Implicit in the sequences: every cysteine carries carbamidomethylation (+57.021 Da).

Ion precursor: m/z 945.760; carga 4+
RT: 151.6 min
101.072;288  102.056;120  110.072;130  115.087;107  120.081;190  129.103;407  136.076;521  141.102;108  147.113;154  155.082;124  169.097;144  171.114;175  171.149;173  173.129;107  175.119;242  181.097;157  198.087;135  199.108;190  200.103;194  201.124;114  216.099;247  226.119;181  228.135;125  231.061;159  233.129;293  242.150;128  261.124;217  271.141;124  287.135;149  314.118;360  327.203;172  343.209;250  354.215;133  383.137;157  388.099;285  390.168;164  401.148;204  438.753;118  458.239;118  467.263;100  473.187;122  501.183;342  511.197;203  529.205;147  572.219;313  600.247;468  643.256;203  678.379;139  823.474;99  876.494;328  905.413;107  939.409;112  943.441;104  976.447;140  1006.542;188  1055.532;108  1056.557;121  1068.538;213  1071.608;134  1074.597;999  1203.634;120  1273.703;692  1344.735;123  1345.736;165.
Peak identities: 175.12 y1 | 876.49 y7 | 438.75 y7++ | 1074.60 y9 | 1203.63 y10 | 327.20 b3 | 823.47 b9-H2O | 171.15 a2 | 271.14 internal QAA | 354.22 internal PQK | 101.07 imm Q | 102.06 imm E | 120.08 imm F | 136.08 imm Y
Top hit: VVQAASATLPTVPQKPSQNFQIQAAEPTPTQVYIR selected as M+1
Confidence: weak, 60%
Precursor neutral mass: 3779.011 Da (M+1 peak)

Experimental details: organism=Homo sapiens. Sample details: material: peripheral blood mononuclear cells; treatment: inflammatory stimulation plus dexamethasone; extract: nuclear proteins; method: Q Exactive LC-MS/MS. For digestion, trypsin was used. The data were collected using HCD fragmentation.